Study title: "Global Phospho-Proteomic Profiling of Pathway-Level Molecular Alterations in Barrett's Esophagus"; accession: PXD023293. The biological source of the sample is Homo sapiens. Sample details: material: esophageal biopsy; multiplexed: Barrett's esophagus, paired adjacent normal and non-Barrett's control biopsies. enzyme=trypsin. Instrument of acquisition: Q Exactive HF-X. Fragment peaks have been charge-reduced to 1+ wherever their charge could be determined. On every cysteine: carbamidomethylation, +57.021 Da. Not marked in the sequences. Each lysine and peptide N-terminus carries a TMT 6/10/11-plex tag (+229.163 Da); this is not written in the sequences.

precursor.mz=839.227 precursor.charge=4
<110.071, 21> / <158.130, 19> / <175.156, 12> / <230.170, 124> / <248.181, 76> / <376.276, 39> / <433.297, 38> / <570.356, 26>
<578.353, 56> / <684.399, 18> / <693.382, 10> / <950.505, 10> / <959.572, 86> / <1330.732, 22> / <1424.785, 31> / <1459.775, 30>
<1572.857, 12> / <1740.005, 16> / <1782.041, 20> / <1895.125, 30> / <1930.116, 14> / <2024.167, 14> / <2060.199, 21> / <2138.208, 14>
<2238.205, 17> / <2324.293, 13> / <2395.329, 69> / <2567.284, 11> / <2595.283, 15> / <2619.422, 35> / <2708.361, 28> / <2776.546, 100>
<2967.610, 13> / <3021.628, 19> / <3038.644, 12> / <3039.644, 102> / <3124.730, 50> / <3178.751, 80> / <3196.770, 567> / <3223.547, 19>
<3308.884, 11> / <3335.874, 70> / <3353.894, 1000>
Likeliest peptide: AKWDAWNELKGTSKEDAMK [99%]
PTMs: only the fixed ones; Chemical formula: C137[13C]20H250N31[15N]5O41S; Theoretical neutral mass: 3352.8828 Da; Explained intensity: 56%; Backbone bonds with an ion: 10 of 18; From protein: Acyl-CoA-binding protein (DBI, P07108); Precursor neutral mass: 3352.879 Da
Peaks accounted for: 230.17 intact tag, 376.28 y1, 578.35 y3, 693.38 y4, 959.57 b4, 1330.73 b7, 1424.79 y9, 1459.78 b8, 1572.86 b9, 1782.04 y10, 1895.13 y11, 1930.12 b10, 2024.17 y12, 2138.21 y13, 2324.29 y14, 2395.33 y15, 2776.55 b16, 3353.89 precursor